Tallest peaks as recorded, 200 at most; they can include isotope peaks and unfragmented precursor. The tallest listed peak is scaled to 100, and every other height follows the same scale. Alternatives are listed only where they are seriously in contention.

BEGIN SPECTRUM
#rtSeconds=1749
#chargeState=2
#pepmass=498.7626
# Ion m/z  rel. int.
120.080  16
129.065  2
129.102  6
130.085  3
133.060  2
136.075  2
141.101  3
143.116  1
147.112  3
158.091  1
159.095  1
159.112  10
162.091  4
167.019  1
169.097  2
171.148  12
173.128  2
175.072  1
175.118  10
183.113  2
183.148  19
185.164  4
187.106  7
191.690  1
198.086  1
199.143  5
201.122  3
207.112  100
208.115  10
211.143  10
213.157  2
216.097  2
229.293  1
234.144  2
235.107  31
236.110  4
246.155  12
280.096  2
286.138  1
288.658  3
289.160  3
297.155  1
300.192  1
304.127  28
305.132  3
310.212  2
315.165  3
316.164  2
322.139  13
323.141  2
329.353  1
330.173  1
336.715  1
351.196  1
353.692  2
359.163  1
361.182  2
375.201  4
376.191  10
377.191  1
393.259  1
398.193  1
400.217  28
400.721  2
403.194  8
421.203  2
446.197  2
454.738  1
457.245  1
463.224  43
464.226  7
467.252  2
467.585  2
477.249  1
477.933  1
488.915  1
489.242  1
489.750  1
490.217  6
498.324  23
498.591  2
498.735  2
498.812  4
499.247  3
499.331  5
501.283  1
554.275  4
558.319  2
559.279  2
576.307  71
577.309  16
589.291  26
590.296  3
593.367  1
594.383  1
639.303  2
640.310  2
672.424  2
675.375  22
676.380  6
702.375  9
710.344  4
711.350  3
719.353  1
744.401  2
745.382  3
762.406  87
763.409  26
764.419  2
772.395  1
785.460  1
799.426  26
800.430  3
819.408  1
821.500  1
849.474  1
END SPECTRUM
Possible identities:
1) SFSVLSSNR (high, 90%)
Mods: none
Chemical formula: C42H69N13O15
Explained intensity: 65%
Bond coverage: 7 of 8
From protein: MUTator (mut-16, O62011)
Observed mass: 995.511 Da
Order taken from the database: S1-F2
Fragment ions: 175.118 (y1); 289.160 (y2); 376.191 (y3); 463.224 (y4); 576.307 (y5); 288.658 (y5^2); 675.375 (y6); 762.406 (y7); 235.107 (b2); 322.139 (b3); 421.203 (b4); 158.091 (y1-NH3); 359.163 (y3-NH3); 446.197 (y4-NH3); 559.279 (y5-NH3); 744.401 (y7-H2O); 745.382 (y7-NH3); 304.127 (b3-H2O); 403.194 (b4-H2O); 207.112 (a2); 489.750 (p-H2O^2); 159.112 (internal-SV-CO); 169.097 (internal-SV-H2O); 173.128 (internal-LS-CO); 175.072 (internal-SS); 183.113 (internal-LS-H2O); 185.164 (internal-VL-CO); 187.106 (internal-SV); 201.122 (internal-LS); 213.157 (internal-VL); 300.192 (internal-SVL); 120.080 (imm. F); 208.115 (a2 13C); 236.110 (b2 13C); 305.132 (b3-H2O 13C); 323.141 (b3 13C); 377.191 (y3 13C); 464.226 (y4 13C); 577.309 (y5 13C); 676.380 (y6 13C); 763.409 (y7 13C); 764.419 (y7 13C2)

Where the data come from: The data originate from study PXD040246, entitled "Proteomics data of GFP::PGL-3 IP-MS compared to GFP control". The biological material was derived from Caenorhabditis elegans. Peptides were produced with trypsin as the protease. Fragmentation: HCD; instrument: Orbitrap Exploris 480.